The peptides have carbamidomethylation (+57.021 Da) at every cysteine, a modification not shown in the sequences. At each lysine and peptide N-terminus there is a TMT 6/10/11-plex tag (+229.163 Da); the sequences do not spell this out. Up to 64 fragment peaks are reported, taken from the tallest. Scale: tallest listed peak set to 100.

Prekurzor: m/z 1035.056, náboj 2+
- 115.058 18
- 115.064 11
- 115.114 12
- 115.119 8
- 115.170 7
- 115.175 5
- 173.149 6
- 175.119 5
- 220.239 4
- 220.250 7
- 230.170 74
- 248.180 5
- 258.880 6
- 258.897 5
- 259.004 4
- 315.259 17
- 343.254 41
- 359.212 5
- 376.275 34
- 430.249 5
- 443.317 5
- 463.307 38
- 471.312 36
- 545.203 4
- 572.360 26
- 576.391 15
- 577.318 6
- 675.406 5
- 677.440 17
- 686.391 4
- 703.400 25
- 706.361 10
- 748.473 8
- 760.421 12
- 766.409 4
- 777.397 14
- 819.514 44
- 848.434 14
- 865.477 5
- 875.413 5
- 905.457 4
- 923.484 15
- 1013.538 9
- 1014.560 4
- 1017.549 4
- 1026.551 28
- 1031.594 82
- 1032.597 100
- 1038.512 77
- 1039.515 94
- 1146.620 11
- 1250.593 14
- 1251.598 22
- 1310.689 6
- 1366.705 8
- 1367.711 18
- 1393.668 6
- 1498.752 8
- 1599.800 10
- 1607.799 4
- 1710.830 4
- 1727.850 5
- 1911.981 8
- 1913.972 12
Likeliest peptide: LQTMGYDPDAATLSK - 99%
PTMs: only the fixed ones
Molecular formula: C85[13C]8H151N19[15N]2O29S
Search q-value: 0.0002
Source protein: RNA polymerase sigma factor (DQK91_07275, A0A6P1ZM13)
Taxon: Oceanidesulfovibrio marinus
Residues whose order the peaks leave open: P8-D9
Explained peaks: tag ion at 230.170; a1 at 315.259; b1 at 343.254; y1 at 376.275; a2 at 443.317; y2 at 463.307; b2 at 471.312; b3 at 572.360; y3 at 576.391; a4 at 675.406; y4 at 677.440; b4 at 703.400; y5 at 748.473; b5 at 760.421; y6 at 819.514; b6 at 923.484; y8-17 at 1014.560; y8 at 1031.594; y8 iso1 at 1032.597; b7 at 1038.512; b7 iso1 at 1039.515; y9 at 1146.620; b9 at 1250.593; y11 at 1366.705

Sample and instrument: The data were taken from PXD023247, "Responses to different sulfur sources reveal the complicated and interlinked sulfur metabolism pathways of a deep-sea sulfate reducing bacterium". The specimen is from Oceanidesulfovibrio marinus. Experimental condition: run type: fraction series; strain: CS1; material: cells. The protease here was trypsin. The instrument was Q Exactive Plus, and the fragmentation method was HCD.